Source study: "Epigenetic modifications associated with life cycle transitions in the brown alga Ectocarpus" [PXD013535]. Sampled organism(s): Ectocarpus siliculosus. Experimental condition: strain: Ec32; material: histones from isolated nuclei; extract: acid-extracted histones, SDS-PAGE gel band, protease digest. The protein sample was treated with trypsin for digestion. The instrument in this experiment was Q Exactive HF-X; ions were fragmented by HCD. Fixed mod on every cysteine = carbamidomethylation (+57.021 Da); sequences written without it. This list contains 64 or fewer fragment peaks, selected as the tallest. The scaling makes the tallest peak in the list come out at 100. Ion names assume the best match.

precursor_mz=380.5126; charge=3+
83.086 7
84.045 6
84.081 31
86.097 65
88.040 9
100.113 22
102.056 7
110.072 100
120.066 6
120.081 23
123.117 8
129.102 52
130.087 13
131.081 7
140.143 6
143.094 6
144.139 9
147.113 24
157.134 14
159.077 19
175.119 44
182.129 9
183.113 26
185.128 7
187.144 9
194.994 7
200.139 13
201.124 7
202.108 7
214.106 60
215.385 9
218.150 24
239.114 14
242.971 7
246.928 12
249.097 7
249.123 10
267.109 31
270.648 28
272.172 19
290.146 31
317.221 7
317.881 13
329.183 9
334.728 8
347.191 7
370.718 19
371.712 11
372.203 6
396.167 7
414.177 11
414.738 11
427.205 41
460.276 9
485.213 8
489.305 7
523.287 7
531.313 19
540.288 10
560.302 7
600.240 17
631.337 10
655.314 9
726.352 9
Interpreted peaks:
* 175.119 = y1 +R
* 290.146 = y2 +D
* 427.205 = y3 +H
* 214.106 = y3++
* 540.288 = y4 +L
* 270.648 = y4++
* 655.314 = y5 +D
* 726.352 = y6 +A
* 267.109 = b2 +HE
* 414.177 = b3 +F
* 485.213 = b4 +A
* 600.240 = b5 +D
* 249.097 = b2-H2O
* 396.167 = b3-H2O
* 239.114 = a2
* 84.045 = imm(E-H2O)
* 86.097 = imm(L/I)
* 88.040 = imm(D)
* 102.056 = imm(E)
* 110.072 = imm(H)
* 120.081 = imm(F)
Likeliest peptide: HEFADLHDR
Match confidence: 0.99
Monoisotopic mass: 1138.5156 Da
Error: +0.4 ppm
Explained intensity: 50%
Bond coverage: 7 of 8
Protein: Acetyl-CoA carboxylase, partial (ACC, D7FZG6)
Protein positions: 925-933
Species: Ectocarpus siliculosus
Precursor neutral mass: 1138.516 Da
Order not fixed by the main ion series: H1-E2